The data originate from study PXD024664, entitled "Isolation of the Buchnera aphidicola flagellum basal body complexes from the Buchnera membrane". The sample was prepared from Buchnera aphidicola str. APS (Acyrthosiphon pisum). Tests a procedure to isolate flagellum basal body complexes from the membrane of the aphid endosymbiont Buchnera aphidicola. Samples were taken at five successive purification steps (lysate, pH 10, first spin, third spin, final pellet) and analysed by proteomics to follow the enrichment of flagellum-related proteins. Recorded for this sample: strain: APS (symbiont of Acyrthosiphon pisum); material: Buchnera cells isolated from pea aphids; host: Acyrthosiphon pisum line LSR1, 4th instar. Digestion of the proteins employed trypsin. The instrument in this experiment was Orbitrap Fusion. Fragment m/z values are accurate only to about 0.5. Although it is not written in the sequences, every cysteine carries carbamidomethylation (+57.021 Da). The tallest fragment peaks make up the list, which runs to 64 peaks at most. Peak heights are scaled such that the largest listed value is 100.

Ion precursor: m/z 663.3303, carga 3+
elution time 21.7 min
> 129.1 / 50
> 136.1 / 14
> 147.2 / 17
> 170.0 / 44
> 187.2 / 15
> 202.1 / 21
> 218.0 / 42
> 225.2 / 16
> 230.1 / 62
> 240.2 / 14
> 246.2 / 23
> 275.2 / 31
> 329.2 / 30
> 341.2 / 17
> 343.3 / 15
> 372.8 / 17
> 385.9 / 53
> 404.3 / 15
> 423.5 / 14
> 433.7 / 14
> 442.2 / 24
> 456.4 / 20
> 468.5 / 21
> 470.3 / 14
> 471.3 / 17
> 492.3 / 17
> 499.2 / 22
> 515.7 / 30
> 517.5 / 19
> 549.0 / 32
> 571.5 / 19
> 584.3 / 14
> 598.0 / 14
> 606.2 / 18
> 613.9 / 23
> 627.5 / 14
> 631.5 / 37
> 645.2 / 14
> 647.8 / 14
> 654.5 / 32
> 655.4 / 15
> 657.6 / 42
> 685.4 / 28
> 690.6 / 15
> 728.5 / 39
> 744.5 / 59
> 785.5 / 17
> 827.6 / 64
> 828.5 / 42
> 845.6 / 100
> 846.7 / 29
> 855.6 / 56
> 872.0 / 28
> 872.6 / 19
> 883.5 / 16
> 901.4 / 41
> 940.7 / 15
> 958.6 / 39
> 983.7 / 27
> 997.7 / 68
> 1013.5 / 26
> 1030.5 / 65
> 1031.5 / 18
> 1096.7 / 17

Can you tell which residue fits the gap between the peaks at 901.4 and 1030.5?
The peaks are 129.1 apart, matching glutamate (E) with residue mass 129.0.

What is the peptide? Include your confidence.
NMSHTESNELTLNLEKK
Estimated confidence: 0.99
Close rivals: -

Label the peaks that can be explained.
129.1	y1-18
147.2	y1
218.0	a2
246.2	b2
275.2	y2
372.8	y6^2
404.3	y3
423.5	y7^2
442.2	a4 or b8-18^2
470.3	b4
515.7	b9^2
517.5	y4
613.9	b11-18^2
631.5	y5
645.2	y11^2
657.6	precursor-18^3
744.5	y6
845.6	y7
846.7	y7 13C
872.0	y15^2
901.4	b8
958.6	y8
1030.5	b9
1031.5	b9 13C

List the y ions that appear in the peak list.
y1, y2, y3, y4, y5, y6, y7, y8, y11 and y15.